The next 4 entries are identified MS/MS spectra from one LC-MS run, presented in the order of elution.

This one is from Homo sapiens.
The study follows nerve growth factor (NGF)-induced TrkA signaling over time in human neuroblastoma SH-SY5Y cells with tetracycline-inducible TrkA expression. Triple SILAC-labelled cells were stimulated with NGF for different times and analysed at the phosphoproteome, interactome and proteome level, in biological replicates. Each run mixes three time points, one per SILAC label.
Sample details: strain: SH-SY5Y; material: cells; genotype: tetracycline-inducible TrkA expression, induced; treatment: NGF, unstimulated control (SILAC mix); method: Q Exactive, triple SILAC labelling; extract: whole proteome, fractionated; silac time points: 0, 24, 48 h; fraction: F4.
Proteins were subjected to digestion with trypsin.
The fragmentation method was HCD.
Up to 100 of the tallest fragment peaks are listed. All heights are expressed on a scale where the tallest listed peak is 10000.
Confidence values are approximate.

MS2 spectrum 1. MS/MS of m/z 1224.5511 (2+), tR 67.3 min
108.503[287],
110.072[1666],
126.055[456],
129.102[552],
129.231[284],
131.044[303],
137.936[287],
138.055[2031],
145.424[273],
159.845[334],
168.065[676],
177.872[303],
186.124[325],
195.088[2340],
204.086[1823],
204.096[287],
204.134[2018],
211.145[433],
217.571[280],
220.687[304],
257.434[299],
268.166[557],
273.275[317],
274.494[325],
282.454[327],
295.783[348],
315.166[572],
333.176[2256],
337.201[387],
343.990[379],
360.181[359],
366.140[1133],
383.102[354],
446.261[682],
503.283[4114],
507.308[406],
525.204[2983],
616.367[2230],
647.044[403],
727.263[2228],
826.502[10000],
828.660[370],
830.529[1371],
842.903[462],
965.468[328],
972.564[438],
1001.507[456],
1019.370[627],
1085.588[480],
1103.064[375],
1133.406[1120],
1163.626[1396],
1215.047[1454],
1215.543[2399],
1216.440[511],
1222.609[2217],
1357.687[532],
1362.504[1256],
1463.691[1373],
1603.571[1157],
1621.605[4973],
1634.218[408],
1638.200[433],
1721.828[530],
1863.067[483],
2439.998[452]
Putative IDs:
  HGSGADSDYENTQSGDPLLGLEGK isolated at M+1 | 90%
Modifications: none; Cleavages seen: 12 of 23; Precursor neutral mass: 2447.088 Da (M+1 peak)
Interpreted peaks:
  204.134 y2+
  333.176 y3+
  446.261 y4+
  503.283 y5+
  616.367 y6+
  826.502 y8+
  1085.588 y11+
  195.088 b2+
  525.204 b6+
  727.263 b8+
  1019.370 b10+
  1133.406 b11+
  1621.605 b16+
  129.102 y1-H2O+
  186.124 y2-H2O+
  315.166 y3-H2O+
  1216.440 b12-H2O+
  1215.047 parent-H2O++
  1215.543 parent-NH3++
  211.145 internal PL
  110.072 H immonium

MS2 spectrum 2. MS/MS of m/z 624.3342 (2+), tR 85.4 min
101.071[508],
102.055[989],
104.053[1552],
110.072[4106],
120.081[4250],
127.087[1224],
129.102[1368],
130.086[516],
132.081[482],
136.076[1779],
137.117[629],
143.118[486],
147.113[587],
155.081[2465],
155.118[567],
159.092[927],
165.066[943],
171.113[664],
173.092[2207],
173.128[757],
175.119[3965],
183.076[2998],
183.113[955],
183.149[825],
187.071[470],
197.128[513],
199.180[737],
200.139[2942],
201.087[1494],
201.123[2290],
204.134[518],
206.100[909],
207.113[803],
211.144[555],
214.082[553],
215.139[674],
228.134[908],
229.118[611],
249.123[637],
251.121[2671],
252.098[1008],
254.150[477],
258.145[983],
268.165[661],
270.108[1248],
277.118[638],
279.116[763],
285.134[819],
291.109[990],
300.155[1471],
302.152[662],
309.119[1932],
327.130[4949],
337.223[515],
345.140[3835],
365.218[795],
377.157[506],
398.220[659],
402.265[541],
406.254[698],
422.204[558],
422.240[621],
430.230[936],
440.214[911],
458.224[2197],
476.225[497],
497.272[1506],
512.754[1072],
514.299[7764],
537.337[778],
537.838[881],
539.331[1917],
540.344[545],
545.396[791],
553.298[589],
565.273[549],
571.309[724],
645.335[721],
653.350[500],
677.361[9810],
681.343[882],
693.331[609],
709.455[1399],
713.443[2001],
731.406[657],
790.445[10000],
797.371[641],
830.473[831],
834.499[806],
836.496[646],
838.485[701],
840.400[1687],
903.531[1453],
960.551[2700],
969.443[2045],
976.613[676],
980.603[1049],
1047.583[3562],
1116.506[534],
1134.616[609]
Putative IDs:
  [Acetyl]-ASSGLLYPLER | 99%
Modifications: acetylation on the N-terminus; Cleavages seen: 8 of 10; Precursor neutral mass: 1246.654 Da
Interpreted peaks:
  175.119 y1+
  514.299 y4+
  677.361 y5+
  790.445 y6+
  903.531 y7+
  960.551 y8+
  1047.583 y9+
  1134.616 y10+
  201.087 b2+
  345.140 b4+
  458.224 b5+
  571.309 b6+
  497.272 y4-NH3+
  183.076 b2-H2O+
  270.108 b3-H2O+
  327.130 b4-H2O+
  440.214 b5-H2O+
  553.298 b6-H2O+
  173.092 a2+
  430.230 a5+
  143.118 internal GL-CO
  171.113 internal GL
  183.149 internal PL-CO
  211.144 internal PL
  258.145 internal SGL
  102.055 E immonium
  136.076 Y immonium

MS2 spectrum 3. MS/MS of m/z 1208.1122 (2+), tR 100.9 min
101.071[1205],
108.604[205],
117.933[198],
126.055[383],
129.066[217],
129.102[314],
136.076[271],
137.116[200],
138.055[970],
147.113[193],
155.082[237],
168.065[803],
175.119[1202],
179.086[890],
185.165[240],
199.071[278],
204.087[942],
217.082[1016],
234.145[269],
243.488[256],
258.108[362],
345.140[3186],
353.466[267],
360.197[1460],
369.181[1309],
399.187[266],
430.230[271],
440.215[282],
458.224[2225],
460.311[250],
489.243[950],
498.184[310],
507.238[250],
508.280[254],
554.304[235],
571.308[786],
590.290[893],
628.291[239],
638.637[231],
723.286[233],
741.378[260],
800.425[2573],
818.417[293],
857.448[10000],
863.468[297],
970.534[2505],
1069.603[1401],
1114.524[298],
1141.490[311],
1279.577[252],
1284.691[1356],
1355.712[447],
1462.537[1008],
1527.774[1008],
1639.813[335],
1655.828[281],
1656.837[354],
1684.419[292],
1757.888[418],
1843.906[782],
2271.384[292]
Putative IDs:
  SEQLLSTQGDASQVIGPLTEGQR isolated at M+1 | 90%
Modifications: none; Cleavages seen: 16 of 22; Precursor neutral mass: 2414.210 Da (M+1 peak)
Interpreted peaks:
  175.119 y1+
  360.197 y3+
  489.243 y4+
  590.290 y5+
  800.425 y7+
  857.448 y8+
  970.534 y9+
  1069.603 y10+
  1284.691 y12+
  1355.712 y13+
  1527.774 y15+
  1655.828 y16+
  1843.906 y18+
  217.082 b2+
  345.140 b3+
  458.224 b4+
  571.308 b5+
  199.071 b2-H2O+
  440.215 b4-H2O+
  741.378 b7-H2O+
  430.230 a4+
  155.082 internal GP
  258.108 internal EQ
  101.071 Q immonium
  1656.837 y16+ 13C

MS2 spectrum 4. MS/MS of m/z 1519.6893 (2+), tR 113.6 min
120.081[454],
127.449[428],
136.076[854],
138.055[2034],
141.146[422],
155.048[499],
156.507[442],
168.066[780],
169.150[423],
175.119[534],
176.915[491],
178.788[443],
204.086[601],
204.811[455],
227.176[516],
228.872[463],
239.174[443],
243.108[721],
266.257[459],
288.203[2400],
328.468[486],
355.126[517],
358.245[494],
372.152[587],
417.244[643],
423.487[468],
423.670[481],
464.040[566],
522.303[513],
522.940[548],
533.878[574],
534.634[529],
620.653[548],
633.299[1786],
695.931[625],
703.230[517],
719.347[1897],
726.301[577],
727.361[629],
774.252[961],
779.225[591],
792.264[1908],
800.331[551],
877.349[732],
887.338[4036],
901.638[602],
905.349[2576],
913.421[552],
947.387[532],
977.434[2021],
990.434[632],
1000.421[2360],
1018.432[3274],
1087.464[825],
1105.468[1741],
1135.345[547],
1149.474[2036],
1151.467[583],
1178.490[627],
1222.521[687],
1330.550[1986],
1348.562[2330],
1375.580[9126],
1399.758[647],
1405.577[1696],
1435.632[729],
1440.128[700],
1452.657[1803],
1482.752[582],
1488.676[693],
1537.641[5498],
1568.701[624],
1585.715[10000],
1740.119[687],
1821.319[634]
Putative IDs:
  LLNQEEGEYYNVPIPEGDEEGNMELR isolated at M+1 | 90%
Modifications: none; Cleavages seen: 12 of 25; Precursor neutral mass: 3037.364 Da (M+1 peak)
Interpreted peaks:
  175.119 y1+
  288.203 y2+
  417.244 y3+
  719.347 y6+
  977.434 y8+
  1149.474 y10+
  1375.580 y12+
  1488.676 y13+
  1585.715 y14+
  227.176 b2+
  727.361 b6+
  913.421 b8+
  1452.657 b12+
  1568.701 y14-NH3+
  1222.521 b10-NH3+
  1435.632 b12-NH3+
  372.152 internal NQE
  136.076 Y immonium